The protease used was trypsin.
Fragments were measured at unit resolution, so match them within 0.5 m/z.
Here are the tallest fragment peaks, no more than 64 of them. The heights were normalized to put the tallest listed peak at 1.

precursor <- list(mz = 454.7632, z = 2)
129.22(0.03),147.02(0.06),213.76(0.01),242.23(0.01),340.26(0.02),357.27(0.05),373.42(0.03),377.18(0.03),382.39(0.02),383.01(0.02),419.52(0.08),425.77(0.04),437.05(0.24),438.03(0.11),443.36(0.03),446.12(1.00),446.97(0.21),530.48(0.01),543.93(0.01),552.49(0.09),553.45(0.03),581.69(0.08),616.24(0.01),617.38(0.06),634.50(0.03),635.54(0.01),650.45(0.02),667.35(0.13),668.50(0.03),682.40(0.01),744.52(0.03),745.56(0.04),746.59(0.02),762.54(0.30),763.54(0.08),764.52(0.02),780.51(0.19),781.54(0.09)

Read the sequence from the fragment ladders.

Neutral mass 907.512 Da (precursor m/z 454.7632, 2+).

y series (read from the C-terminus; start 19.018, water plus a proton):
y1 147.02: +128.00 = K/Q
y ion 552.49: +405.47 = a stretch of undetermined residues
y ion 667.35: +114.86 = D
y ion 780.51: +113.16 = L/I
Last y ion to whole peptide (MH+): 128.01 = K/Q

With a proton (1.007) as the starting point, the b ladder from the N-terminus reads:
b ion 357.27: +356.26 = a stretch of undetermined residues
b ion 634.50: +277.23 = perhaps N + Y (order unknown)
b ion 762.54: +128.04 = K/Q
Step from the last b ion to MH+ less water: 127.97 = K/Q

What the steps support is (K/Q)LD{277.23}(K/Q)(K/Q); they leave the rest open. Leu and Ile weigh the same, so both are written L.

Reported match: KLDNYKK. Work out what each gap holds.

Gap 277.23 -> NY (277.106)
The peptide's calculated mass is 907.513 Da.

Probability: 99%
Peak annotations: y1-H2O = 129.22, y1 = 147.02, b3-NH3 = 340.26, b3 = 357.27, a4 = 443.36, p-H2O^2+ = 446.12, y4 = 552.49, y4 M+1 = 553.45, b5-NH3 = 617.38, b5 = 634.50, b5 M+1 = 635.54, y5 = 667.35, y5 M+1 = 668.50, b6-H2O = 744.52, b6-NH3 = 745.56, b6-NH3 M+1 = 746.59, b6 = 762.54, b6 M+1 = 763.54, y6 = 780.51, y6 M+1 = 781.54